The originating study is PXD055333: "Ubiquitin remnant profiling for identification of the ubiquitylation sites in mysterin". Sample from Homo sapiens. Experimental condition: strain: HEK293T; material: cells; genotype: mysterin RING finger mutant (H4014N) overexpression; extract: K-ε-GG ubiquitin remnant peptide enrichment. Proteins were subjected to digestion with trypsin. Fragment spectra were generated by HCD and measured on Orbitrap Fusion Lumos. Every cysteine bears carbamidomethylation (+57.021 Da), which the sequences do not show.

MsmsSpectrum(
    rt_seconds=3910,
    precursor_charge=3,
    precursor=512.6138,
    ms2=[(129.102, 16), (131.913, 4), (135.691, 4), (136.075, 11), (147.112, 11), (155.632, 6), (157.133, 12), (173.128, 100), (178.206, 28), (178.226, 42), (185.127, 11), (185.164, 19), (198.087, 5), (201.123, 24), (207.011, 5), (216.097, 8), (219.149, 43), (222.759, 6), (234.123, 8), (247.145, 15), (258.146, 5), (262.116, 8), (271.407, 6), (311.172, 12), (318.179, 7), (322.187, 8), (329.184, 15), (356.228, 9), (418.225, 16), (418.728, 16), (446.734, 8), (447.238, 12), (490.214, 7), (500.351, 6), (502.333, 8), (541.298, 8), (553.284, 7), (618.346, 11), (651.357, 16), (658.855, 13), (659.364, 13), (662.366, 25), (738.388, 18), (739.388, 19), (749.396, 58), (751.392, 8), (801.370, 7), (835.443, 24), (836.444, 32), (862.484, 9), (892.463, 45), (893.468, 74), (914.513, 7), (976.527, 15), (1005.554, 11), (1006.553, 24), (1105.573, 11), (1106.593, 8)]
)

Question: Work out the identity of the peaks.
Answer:
ion	m/z
y5	749.396
a2	219.149
y4	662.366
y1-H2O	129.102
b2	247.145
y7	976.527
y1	147.112
y8	1105.573
y6	862.484
y3	502.333
b3	318.179
y8++	553.284

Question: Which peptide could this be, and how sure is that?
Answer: FVALENISCK[GG]IK
How sure: confident, 98%

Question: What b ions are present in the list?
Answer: b2 and b3.

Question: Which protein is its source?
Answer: Nuclear protein localization protein 4 homolog (NPLOC4, Q8TAT6), residues 180 to 191.

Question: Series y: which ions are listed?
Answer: y1, y3, y4, y5, y6, y7 and y8.